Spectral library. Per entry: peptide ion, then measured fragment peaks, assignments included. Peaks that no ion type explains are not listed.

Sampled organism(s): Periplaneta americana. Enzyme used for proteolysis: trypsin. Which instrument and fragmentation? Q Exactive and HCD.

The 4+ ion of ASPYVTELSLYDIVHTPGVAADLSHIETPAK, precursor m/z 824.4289
(110.07,18) [imm(H)]
(129.10,10) [y1-H2O]
(131.08,13) [a2]
(136.08,19) [imm(Y)]
(147.11,15) [y1]
(159.08,12) [b2]
(201.12,14) [y2-NH3]
(203.10,11) [internal TE-CO]
(231.10,29) [internal TE]
(233.13,79) [internal PY-CO]
(238.12,13) [b3-H2O]
(239.11,16) [internal HT]
(261.12,100) [internal PY]
(315.20,26) [y3]
(344.18,12) [internal TEL]
(360.19,41) [internal PYV]
(391.20,11) [a4]
(398.22,14) [y7++]
(416.25,22) [y4]
(419.19,16) [b4]
(461.24,10) [internal PYVT]
(498.28,11) [y9++]
(518.26,13) [b5]
(545.29,16) [y5]
(590.28,15) [internal PYVTE]
(658.38,13) [y6]
(703.36,13) [internal PYVTEL]
(745.39,12) [y21+++]
(753.40,44) [y15++]
(783.08,10) [y22+++]
(784.91,39) [y29++++]
(785.16,48) [y29++++ isotope]
(795.43,16) [y7]
(803.93,23) [y16++]
(812.09,22) [y23+++]
(812.43,38) [y23+++ isotope]
(849.79,25) [y24+++]
(863.45,11) [y17-H2O++]
(872.46,33) [y17++]
(882.47,22) [y8]
(892.80,12) [y25+++]
(921.99,14) [y18++]
(926.49,41) [y26+++]
(959.51,15) [y27+++]
(995.56,10) [y9]
(1036.05,18) [y20++]
(1110.58,11) [y10]
(1117.58,33) [y21++]
(1174.11,12) [y22++]
(1217.64,31) [y23++]
(1252.65,14) [y12]
(1274.18,12) [y24++]
(1505.80,36) [y15]
Confidence: 0.99

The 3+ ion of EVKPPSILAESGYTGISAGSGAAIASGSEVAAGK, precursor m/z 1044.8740
(129.10,71) [y1-H2O]
(136.08,15) [imm(Y)]
(201.12,5) [a2]
(204.14,20) [y2]
(228.17,4) [internal VK]
(275.17,29) [y3]
(346.21,33) [y4]
(395.23,6) [internal PPSI]
(445.28,5) [y5]
(574.32,6) [y6]
(718.37,37) [y8]
(728.38,4) [b14-NH3++]
(805.41,60) [y9]
(858.42,4) [y10-H2O]
(876.44,100) [y10]
(935.55,7) [b9]
(989.53,57) [y11]
(1037.01,5) [b22++]
(1060.56,47) [y12]
(1064.58,6) [b10]
(1131.60,9) [y13]
(1151.63,6) [b11]
(1188.63,28) [y14]
(1275.64,17) [y15]
(1332.69,41) [y16]
(1403.69,12) [y17]
(1404.70,15) [y17 isotope]
(1642.86,5) [b16]
Confidence: 0.99

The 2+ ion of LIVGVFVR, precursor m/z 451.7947
(120.08,1) [imm(F)]
(157.10,1) [internal VG]
(158.09,1) [y1-NH3]
(175.12,8) [y1]
(199.18,64) [a2]
(219.15,2) [internal VF-CO]
(227.18,22) [b2]
(247.14,2) [internal VF]
(256.17,3) [internal VGV]
(257.16,2) [y2-NH3]
(274.19,1) [y2]
(304.17,2) [internal GVF]
(403.23,3) [internal VGVF]
(404.23,4) [y3-NH3]
(421.26,6) [y3]
(520.32,4) [y4]
(577.35,39) [y5]
(659.39,2) [y6-NH3]
(676.41,100) [y6]
(789.50,7) [y7]
Confidence: 0.99